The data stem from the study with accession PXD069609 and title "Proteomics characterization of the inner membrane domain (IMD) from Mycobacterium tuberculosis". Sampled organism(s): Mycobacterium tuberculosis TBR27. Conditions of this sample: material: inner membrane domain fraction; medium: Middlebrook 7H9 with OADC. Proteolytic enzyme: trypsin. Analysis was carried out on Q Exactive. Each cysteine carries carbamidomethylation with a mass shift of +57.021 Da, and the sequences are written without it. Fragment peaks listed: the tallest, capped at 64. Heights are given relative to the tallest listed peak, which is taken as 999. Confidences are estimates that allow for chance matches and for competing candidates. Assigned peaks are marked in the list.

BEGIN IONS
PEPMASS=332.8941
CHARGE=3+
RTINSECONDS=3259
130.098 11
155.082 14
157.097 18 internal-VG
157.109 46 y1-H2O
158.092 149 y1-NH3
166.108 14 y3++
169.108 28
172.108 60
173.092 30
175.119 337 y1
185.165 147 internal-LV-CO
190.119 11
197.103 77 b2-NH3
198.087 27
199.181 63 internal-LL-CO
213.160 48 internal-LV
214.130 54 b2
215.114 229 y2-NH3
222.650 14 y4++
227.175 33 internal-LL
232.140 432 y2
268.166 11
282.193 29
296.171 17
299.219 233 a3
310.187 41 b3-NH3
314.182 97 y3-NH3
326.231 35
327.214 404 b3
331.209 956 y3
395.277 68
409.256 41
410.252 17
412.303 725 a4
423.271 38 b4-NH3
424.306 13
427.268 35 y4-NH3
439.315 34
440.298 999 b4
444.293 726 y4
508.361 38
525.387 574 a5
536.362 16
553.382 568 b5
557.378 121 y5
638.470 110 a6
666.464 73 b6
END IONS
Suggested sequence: RGLLLLVGR
Confidence: 0.99
Chemical formula: C45H85N15O10
Calculated mass: 995.6604 Da
Mass error: +0.1 ppm
Share of listed intensity explained: 94%
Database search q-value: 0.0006
Source protein: Small ribosomal subunit protein uS15 (rpsO, P9WH55)
Observed mass: 995.660 Da
Stretches of unproven order: R1-G2